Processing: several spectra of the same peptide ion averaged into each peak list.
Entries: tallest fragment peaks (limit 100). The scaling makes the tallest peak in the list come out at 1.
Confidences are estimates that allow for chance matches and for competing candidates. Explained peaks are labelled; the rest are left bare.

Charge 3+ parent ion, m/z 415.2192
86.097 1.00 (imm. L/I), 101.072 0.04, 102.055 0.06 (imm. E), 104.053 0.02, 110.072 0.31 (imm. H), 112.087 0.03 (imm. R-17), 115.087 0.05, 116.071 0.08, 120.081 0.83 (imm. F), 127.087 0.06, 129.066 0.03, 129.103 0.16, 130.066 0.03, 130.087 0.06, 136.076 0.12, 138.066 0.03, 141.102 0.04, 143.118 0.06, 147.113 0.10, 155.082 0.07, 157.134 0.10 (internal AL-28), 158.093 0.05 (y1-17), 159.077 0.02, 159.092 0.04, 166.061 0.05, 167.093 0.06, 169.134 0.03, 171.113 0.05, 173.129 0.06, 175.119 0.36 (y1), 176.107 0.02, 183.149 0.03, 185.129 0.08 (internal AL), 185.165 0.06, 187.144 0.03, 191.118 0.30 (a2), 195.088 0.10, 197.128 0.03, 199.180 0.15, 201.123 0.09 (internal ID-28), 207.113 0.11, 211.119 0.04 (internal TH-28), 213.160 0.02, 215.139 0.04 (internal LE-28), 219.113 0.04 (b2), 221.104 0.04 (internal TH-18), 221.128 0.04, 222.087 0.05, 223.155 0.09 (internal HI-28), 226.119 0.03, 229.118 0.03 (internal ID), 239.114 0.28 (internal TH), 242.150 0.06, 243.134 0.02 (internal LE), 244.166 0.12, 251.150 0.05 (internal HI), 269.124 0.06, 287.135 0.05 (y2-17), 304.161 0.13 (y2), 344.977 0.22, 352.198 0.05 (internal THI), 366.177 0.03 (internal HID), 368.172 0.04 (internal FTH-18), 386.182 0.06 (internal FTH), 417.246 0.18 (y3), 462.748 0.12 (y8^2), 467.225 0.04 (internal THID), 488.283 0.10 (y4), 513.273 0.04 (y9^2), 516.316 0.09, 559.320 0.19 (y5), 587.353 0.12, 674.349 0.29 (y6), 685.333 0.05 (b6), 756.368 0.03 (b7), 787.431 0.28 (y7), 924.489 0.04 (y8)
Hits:
* AFTHIDAALER [confident, 99%]
Modifications: none
Elemental formula: C55H86N16O17
Explained intensity: 68%
Bond coverage: 9 of 10
Residues whose order the peaks leave open: A1-F2

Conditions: Sample origin: Escherichia coli. The data were collected using HCD fragmentation.